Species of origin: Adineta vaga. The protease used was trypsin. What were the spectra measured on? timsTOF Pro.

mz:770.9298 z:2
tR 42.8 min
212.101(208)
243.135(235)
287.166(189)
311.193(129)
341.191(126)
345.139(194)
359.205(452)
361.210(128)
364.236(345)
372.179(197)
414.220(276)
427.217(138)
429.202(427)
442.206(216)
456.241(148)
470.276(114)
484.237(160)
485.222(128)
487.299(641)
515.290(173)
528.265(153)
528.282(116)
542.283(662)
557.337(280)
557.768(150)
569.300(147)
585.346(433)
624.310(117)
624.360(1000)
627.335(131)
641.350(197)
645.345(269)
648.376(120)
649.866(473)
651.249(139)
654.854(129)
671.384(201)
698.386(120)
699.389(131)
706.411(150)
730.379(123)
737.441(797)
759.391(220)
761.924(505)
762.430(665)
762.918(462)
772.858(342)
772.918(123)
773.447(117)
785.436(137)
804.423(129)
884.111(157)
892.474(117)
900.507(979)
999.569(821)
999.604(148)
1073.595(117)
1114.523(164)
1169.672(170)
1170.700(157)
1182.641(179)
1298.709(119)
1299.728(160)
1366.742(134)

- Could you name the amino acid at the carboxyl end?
  R (arginine).

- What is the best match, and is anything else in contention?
  EIEGIVYLHKPSR 0.99

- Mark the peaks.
  243.135 b2; 341.191 y3-H2O; 359.205 y3; 372.179 b3; 429.202 b4; 470.276 y4-NH3; 487.299 y4; 542.283 b5; 585.346 y10++; 624.360 y5; 641.350 b6; 649.866 y11++; 706.411 y12++; 737.441 y6; 761.924 prec-H2O++; 762.430 prec-H2O++ 13C; 804.423 b7; 900.507 y7; 999.569 y8; 1169.672 y10; 1182.641 b10; 1298.709 y11; 1366.742 b12

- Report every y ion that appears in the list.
  y3, y4, y5, y6, y7, y8, y10, y11 and y12.

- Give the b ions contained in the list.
  b2, b3, b4, b5, b6, b7, b10 and b12.

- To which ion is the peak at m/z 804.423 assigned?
  m/z 804.423 is labelled b7, which refers to the first 7 residues (EIEGIVY), charge 1+.

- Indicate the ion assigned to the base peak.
  m/z 624.360 is y5: the last 5 residues (HKPSR), charge 1+.